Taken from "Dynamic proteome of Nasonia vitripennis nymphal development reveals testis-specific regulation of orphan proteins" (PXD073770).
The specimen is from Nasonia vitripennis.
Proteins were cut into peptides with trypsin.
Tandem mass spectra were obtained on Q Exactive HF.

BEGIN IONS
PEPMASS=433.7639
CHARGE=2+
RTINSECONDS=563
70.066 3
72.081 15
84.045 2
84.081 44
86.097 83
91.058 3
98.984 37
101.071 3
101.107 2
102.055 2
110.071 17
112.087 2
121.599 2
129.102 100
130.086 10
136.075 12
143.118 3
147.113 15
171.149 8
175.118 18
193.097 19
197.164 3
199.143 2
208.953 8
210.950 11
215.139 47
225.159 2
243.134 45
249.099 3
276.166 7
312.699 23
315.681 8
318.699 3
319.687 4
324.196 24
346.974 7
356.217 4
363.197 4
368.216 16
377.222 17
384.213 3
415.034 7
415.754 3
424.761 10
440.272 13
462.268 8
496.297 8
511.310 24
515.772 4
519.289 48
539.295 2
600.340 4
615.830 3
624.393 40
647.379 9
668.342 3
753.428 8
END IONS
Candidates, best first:
#1 IELAHRK (99%)
Precursor mass error: -0.2 ppm; Bond coverage: 5 of 6; Measured neutral mass: 865.513 Da; Order not fixed by the main ion series: H5-R6
Marked peaks: y1 = 147.113; y3 = 440.272; y4 = 511.310; y5 = 624.393; y5++ = 312.699; y6++ = 377.222; b2 = 243.134; b3 = 356.217; y1-H2O = 129.102; y1-NH3 = 130.086; y6-H2O++ = 368.216; a2 = 215.139; precursor-H2O++ = 424.761; Imm-E-H2O = 84.045; Imm-K-NH3 = 84.081; Imm-L/I = 86.097; Imm-K = 101.107; Imm-E = 102.055; Imm-H = 110.071; Imm-R-NH3 = 112.087
Likely interfering peptide: GYKGVTSR [z=2] - y1 = 175.118; y3 = 363.197; y4 = 462.268; y5 = 519.289; y6 = 647.379